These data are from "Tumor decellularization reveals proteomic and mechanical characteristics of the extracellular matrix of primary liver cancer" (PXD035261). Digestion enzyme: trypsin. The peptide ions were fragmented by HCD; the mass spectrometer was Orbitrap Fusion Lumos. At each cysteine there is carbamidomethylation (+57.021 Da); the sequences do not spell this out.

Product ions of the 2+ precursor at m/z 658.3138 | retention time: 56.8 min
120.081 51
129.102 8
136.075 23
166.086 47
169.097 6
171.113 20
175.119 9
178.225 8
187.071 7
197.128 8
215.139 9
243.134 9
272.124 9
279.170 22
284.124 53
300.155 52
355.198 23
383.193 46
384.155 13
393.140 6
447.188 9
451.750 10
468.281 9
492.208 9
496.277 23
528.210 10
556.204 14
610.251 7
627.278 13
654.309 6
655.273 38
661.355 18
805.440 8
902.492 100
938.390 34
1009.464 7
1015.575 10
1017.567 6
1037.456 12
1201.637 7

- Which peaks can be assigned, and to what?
  120.08 imm. F, 129.10 a2, 136.08 imm. Y, 166.09 y1, 272.12 b3, 279.17 y2, 284.12 PAD internal, 383.19 PADV internal, 384.16 YGY internal, 393.14 GDYG internal, 447.19 YPAD internal, 492.21 b5, 496.28 PADVL internal, 627.28 a6, 655.27 b6, 661.36 y6, 938.39 b9, 1009.46 a10, 1037.46 b10

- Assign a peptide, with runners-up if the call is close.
  #1 VGDYGYPADVLF: 99%

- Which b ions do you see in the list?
  b3, b5, b6, b9 and b10.

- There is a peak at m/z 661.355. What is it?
  That peak, m/z 661.355, is y6: the last 6 residues (PADVLF), charge 1+.

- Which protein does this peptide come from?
  Flavin-containing monooxygenase 5 (FMO5, P49326), residues 225 to 236.

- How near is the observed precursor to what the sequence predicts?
  Calculated m/z 658.3139 implies an error of -0.1 ppm.